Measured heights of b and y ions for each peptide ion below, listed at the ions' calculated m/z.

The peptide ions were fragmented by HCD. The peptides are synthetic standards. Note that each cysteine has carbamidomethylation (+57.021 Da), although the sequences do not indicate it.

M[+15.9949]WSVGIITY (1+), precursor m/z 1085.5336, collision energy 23
283.129  3 [y2]
334.122  20 [b2]
396.213  4 [y3]
421.154  7 [b3]
509.297  1 [y4]
520.222  15 [b4]
566.318  5 [y5]
577.244  19 [b5]
665.387  21 [y6]
690.328  95 [b6]
752.419  20 [y7]
803.412  100 [b7]
904.460  47 [b8]
938.498  1 [y8]

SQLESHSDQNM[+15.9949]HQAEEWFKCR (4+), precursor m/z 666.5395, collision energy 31
175.119  7 [y1]
216.098  100 [b2]
305.660  3 [y4^2]
329.182  21 [b3]
335.150  7 [y2]
398.700  16 [y5^2]
463.245  27 [y3]
563.261  5 [y8^2]
563.742  5 [b10^2]
610.313  29 [y4]
627.290  14 [y9^2]
637.259  4 [b11^2]
661.281  7 [y15^3]
682.315  12 [b6]
695.820  21 [y10^2]
706.967  29 [y16^3]
735.978  30 [y17^3]
778.992  25 [y18^3]
796.392  26 [y5]
805.337  5 [b14^2]
816.687  55 [y19^3]
925.435  6 [y6]
934.379  13 [b16^2]
991.418  16 [y15^2]
1054.477  7 [y7]
1125.515  20 [y8]
1253.573  5 [y9]

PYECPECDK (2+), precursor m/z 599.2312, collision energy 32
147.113  9 [y1]
261.123  44 [b2]
262.140  7 [y2]
324.637  2 [y5^2]
390.166  25 [b3]
404.652  3 [y6^2]
422.170  28 [y3]
550.197  16 [b4]
550.705  2 [y8^2]
551.213  9 [y4]
647.249  2 [b5]
648.266  100 [y5]
776.292  3 [b6]
808.296  52 [y6]
936.323  1 [b7]
937.339  72 [y7]
1051.350  3 [b8]
1100.402  69 [y8]

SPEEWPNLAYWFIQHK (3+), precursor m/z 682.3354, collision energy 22
147.113  4 [y1]
185.092  22 [b2]
284.172  6 [y2]
314.135  17 [b3]
336.695  2 [y5^2]
412.230  5 [y3]
429.735  11 [y6^2]
443.177  27 [b4]
511.266  14 [y7^2]
525.314  10 [y4]
546.785  5 [y8^2]
629.257  20 [b5]
660.348  4 [y10^2]
672.383  21 [y5]
708.875  100 [y11^2]
726.309  1 [b6]
801.914  54 [y12^2]
840.352  10 [b7]
858.462  21 [y6]
866.436  23 [y13^2]
930.957  31 [y14^2]
949.947  2 [b15^2]
953.436  7 [b8]
979.483  2 [y15^2]
1021.525  16 [y7]
1024.473  12 [b9]
1092.562  5 [y8]
1187.537  7 [b10]
1373.616  1 [b11]
1416.742  1 [y11]

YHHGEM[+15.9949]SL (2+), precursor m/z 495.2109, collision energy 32
110.071  32 [immonium H]
132.102  60 [y1]
219.134  88 [y2]
301.130  92 [b2]
312.630  49 [b5^2]
345.150  14 [y6^2]
386.148  100 [b6^2]
429.664  40 [b7^2]
438.188  59 [b3]
495.210  34 [b4]
495.212  34 [y4]
624.253  94 [b5]
689.292  22 [y6]
771.288  43 [b6]
826.351  8 [y7]
858.320  16 [b7]

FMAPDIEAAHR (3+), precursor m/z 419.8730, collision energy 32
156.593  3 [y2^2]
175.119  31 [y1]
192.111  2 [y3^2]
227.630  5 [y4^2]
279.116  39 [b2]
292.151  1 [y5^2]
312.178  15 [y2]
348.693  7 [y6^2]
350.153  13 [b3]
383.215  29 [y3]
406.206  7 [y7^2]
447.206  1 [b4]
454.252  83 [y4]
454.733  100 [y8^2]
490.251  17 [y9^2]
562.233  5 [b5]
583.295  91 [y5]
675.317  2 [b6]
696.379  51 [y6]
811.406  73 [y7]
908.458  22 [y8]
979.496  2 [y9]

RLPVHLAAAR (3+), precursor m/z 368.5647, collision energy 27
175.119  11 [y1]
184.126  2 [b3^2]
246.156  3 [y2]
270.192  12 [b2]
302.190  60 [b5^2]
317.193  17 [y3]
319.690  20 [y6^2]
358.732  9 [b6^2]
367.245  2 [b3]
388.230  84 [y4]
394.250  5 [b7^2]
417.751  2 [y8^2]
429.769  2 [b8^2]
465.288  1 [b9^2]
466.314  100 [b4]
474.293  1 [y9^2]
501.314  72 [y5]
603.373  19 [b5]
638.373  7 [y6]
737.442  1 [y7]
834.494  1 [y8]

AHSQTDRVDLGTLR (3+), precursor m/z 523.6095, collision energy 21
175.119  1 [y1]
209.103  34 [b2]
296.135  4 [b3]
398.688  1 [b7^2]
446.272  2 [y4]
448.223  1 [b8^2]
465.280  5 [y8^2]
505.736  8 [b9^2]
522.793  2 [y9^2]
559.356  5 [y5]
562.278  3 [b10^2]
573.317  4 [y10^2]
637.347  10 [y11^2]
640.269  1 [b6]
641.313  1 [b12^2]
680.863  100 [y12^2]
749.392  1 [y13^2]

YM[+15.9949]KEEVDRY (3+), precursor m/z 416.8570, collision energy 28
182.081  2 [y1]
276.642  4 [y4^2]
284.625  2 [b4^2]
311.106  6 [b2]
338.182  14 [y2]
349.147  6 [b5^2]
398.681  2 [b6^2]
439.201  1 [b3]
453.209  71 [y3]
469.733  28 [y7^2]
534.245  18 [b8^2]
543.250  100 [y8^2]
552.278  37 [y4]
568.244  4 [b4]
681.320  20 [y5]
697.286  7 [b5]
810.363  24 [y6]
938.458  3 [y7]

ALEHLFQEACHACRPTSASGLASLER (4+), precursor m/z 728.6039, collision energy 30
175.119  39 [y1]
185.128  57 [b2]
226.119  4 [b4^2]
304.162  5 [y2]
314.171  8 [b3]
417.246  13 [y3]
451.230  53 [b4]
484.745  11 [b8^2]
504.278  58 [y4]
520.264  3 [b9^2]
564.314  44 [b5]
571.621  36 [y16^3]
575.315  84 [y5]
594.815  3 [y12^2]
624.965  15 [y17^3]
648.644  27 [y18^3]
668.809  13 [b11^2]
670.309  13 [b17^3]
672.865  5 [y13^2]
688.399  11 [y6]
691.658  9 [y19^3]
693.988  5 [b18^3]
704.327  5 [b12^2]
722.998  19 [b19^3]
734.344  21 [y20^3]
742.006  20 [b20^3]
745.420  34 [y7]
752.880  47 [y14^2]
779.700  11 [b21^3]
783.367  80 [y21^3]
788.399  100 [y15^2]
803.379  10 [b22^3]
821.062  59 [y22^3]
832.452  26 [y8]
839.441  16 [b7]
856.928  68 [y16^2]
866.748  39 [y23^3]
903.489  11 [y9]
909.762  25 [y24^3]
936.944  38 [y17^2]
968.484  22 [b8]
972.462  26 [y18^2]
990.521  10 [y10]
1036.984  24 [y19^2]
1039.521  18 [b9]
1101.013  9 [y20^2]
1112.505  15 [b20^2]
1174.547  18 [y21^2]
1188.622  11 [y12]
1199.551  11 [b10]

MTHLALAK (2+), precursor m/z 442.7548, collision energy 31
147.113  88 [y1]
218.150  85 [y2]
233.095  100 [b2]
242.123  1 [b4^2]
277.641  2 [b5^2]
326.711  95 [y6^2]
331.234  10 [y3]
334.183  2 [b6^2]
370.154  28 [b3]
377.235  41 [y7^2]
402.271  37 [y4]
483.238  13 [b4]
515.355  48 [y5]
554.276  27 [b5]
652.414  37 [y6]
667.360  11 [b6]
738.397  3 [b7]